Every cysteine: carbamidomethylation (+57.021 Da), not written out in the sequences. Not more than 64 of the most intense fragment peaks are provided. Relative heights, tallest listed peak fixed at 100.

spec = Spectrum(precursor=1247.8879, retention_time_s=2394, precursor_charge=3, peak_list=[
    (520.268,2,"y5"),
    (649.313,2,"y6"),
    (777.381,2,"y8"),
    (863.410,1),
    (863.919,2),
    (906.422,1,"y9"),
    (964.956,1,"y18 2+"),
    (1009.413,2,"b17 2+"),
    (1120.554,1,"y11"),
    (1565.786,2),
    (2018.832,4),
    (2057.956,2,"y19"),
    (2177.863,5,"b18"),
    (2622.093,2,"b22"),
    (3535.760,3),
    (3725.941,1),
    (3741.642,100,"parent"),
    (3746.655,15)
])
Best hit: KINQSSCNQDYSCVEGFCPSFITLEGAESAQSK
Conf.: 0.90
Close rivals: -
Modifications: only the fixed ones; Formula: C156H241N43O58S3; Calculated monoisotopic mass: 3740.6393 Da; Mass error: +0.7 ppm; Intensity explained: 81%; Bonds covered: 9 of 32; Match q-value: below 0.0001; Protein: 2-oxoacid ferredoxin oxidoreductase Vor (vor, A0A0H3CCR2); Protein positions: 665-697; Taxon: Caulobacter vibrioides; Stretches of unproven order: K1-V14, G16-F17, P19-I22, T23-L24, G26-A27, S29-K33

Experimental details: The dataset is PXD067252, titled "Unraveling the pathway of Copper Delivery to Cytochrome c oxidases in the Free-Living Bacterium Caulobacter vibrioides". Sample from Caulobacter vibrioides NA1000. Experimental condition: strain: NA1000; material: whole cells. Cleavage enzyme: trypsin. For these measurements the instrument was timsTOF Pro.